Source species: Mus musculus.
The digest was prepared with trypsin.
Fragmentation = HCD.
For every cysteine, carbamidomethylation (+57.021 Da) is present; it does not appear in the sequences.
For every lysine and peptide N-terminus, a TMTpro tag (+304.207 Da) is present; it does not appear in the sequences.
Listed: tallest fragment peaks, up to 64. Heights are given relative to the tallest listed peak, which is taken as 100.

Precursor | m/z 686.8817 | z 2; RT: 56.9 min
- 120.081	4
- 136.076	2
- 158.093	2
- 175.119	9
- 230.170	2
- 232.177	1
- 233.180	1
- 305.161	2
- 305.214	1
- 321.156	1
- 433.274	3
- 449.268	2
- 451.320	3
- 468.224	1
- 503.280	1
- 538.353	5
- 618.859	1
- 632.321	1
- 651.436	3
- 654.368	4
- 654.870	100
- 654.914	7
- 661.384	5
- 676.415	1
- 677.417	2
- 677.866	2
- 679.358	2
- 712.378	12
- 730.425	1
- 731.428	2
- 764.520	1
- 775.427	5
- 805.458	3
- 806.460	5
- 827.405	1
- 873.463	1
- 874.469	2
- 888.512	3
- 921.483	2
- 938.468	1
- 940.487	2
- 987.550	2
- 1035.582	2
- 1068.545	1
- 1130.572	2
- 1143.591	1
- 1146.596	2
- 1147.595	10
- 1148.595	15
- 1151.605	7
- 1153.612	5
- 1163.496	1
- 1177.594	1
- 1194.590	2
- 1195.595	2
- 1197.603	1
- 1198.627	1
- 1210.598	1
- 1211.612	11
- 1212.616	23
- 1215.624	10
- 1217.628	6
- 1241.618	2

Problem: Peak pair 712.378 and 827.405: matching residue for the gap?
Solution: They sit 115.027 apart, and that matches asparagine (N) with deamidation (residue mass 115.027).

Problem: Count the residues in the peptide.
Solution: Peptide length = 8 residues.

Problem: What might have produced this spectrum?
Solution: QIN[+0.9840]NIFYR (99%)

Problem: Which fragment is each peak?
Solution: imm F (120.081) | imm Y (136.076) | y1-NH3+ (158.093) | y1+ (175.119) | tag ion (305.214) | y2-NH3+ (321.156) | b1+ (433.274) | y3-NH3+ (468.224) | b3+ (661.384) | y5+ (712.378) | b4+ (775.427) | y6+ (827.405) | b5+ (888.512) | y7+ (940.487) | b6+ (1035.582)

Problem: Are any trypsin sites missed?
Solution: No site was missed.

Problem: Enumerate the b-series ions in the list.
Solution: b1, b3, b4, b5 and b6.